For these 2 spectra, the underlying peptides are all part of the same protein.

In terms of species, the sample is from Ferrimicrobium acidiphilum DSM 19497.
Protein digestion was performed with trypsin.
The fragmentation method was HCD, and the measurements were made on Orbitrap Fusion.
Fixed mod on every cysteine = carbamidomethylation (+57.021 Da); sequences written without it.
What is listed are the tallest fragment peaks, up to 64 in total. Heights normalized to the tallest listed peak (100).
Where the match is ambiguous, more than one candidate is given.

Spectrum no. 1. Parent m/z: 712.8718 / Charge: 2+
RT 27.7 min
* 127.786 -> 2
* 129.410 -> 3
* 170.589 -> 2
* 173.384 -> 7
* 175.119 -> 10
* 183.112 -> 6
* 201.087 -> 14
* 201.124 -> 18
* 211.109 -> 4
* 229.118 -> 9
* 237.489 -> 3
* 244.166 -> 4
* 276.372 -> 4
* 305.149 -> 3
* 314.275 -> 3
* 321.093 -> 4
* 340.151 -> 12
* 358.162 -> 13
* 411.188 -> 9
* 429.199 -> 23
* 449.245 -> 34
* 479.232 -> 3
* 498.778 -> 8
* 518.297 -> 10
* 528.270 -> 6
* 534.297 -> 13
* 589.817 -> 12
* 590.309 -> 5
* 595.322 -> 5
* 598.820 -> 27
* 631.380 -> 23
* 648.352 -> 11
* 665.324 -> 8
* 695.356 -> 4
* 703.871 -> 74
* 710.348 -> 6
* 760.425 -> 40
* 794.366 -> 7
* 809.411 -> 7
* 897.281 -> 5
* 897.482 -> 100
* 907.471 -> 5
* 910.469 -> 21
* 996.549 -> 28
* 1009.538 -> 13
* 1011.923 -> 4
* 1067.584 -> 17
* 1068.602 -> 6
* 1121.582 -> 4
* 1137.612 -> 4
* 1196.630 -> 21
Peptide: EVEAVHEITLER (almost certain)
Fragment assignments: y7 (897.482), precursor-H2O^2 (703.871), y6 (760.425), y7^2 (449.245), y8 (996.549), y10^2 (598.820), y5 (631.380), b4 (429.199), y10 (1196.630), a2 (201.124), y9 (1067.584), EA internal (201.087), b3 (358.162), y9^2 (534.297), b3-H2O (340.151), y10-H2O^2 (589.817), y11^2 (648.352), y1 (175.119), y4 (518.297), b4-H2O (411.188), b2 (229.118), b6 (665.324), y8^2 (498.778), b7 (794.366), b5 (528.270), y10-NH3^2 (590.309), b2-H2O (211.109), b10 (1121.582)

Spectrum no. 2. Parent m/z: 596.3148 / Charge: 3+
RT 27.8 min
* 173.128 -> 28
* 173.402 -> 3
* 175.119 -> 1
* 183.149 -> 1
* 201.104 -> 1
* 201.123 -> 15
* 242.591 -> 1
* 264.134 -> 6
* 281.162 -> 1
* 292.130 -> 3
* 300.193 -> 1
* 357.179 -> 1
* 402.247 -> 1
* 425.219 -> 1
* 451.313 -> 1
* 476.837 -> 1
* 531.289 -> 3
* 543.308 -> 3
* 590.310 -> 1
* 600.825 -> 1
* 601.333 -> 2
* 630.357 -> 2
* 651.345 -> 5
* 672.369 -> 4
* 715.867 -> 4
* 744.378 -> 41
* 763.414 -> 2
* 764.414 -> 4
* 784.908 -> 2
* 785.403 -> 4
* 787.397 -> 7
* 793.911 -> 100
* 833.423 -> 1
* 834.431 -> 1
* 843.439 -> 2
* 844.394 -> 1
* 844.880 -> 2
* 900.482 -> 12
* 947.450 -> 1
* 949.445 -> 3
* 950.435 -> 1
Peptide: TVVGETDRGELVELNR (almost certain)
Fragment assignments: y14^2 (793.911), y13^2 (744.378), a2 (173.128), b2 (201.123), y11^2 (651.345), y12^2 (715.867), y14-NH3^2 (785.403), y4 (531.289), y9^2 (543.308), y5 (630.357), y15^2 (843.439), y14-H2O^2 (784.908), y10^2 (600.825), b3 (300.193), y3 (402.247), precursor-H2O^3 (590.310), y1 (175.119), ELN internal (357.179)

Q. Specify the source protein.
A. LarA-like N-terminal domain-containing protein (FEAC_14380, A0A0D8FUL5).

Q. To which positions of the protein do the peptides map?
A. TVVGETDRGELVELNR (163-178), EVEAVHEITLER (323-334).

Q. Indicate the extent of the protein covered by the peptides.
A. 28/528 residues (5%).